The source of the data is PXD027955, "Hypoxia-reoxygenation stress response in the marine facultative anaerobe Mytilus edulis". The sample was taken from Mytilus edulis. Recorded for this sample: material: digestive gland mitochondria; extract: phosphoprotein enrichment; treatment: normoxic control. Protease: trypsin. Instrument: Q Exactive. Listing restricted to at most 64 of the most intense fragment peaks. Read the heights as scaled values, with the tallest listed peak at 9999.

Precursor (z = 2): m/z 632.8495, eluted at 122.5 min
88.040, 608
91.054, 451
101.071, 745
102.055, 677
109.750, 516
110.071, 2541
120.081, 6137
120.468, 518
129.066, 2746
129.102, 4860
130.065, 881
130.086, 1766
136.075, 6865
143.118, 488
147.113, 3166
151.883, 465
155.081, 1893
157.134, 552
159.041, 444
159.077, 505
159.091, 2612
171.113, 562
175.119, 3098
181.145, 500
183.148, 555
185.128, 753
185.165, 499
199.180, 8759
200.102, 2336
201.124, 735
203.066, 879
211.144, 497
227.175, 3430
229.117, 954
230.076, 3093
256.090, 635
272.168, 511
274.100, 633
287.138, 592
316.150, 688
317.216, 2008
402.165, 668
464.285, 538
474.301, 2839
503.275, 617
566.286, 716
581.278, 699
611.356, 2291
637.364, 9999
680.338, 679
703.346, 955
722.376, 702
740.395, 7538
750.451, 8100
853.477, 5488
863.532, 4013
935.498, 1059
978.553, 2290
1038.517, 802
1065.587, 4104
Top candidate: AGASDLLYSLVR
Confidence: very strong
Mods: none
Formula: C56H93N15O18
Monoisotopic mass: 1263.6823 Da
Mass error: +1.7 ppm
Backbone bonds with an ion: 8 of 11
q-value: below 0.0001
Protein match: PSMD11 (MEDL_53525, A0A8S3U5Z8)
Neutral mass: 1263.684 Da
Fragment assignments: 175.119 y1, 474.301 y4, 637.364 y5, 750.451 y6, 863.532 y7, 978.553 y8, 1065.587 y9, 129.066 b2, 200.102 b3, 287.138 b4, 402.165 b5, 101.071 a2, 256.090 internal ASD-H2O, 274.100 internal ASD, 316.150 internal SDL, 88.040 imm. D, 136.075 imm. Y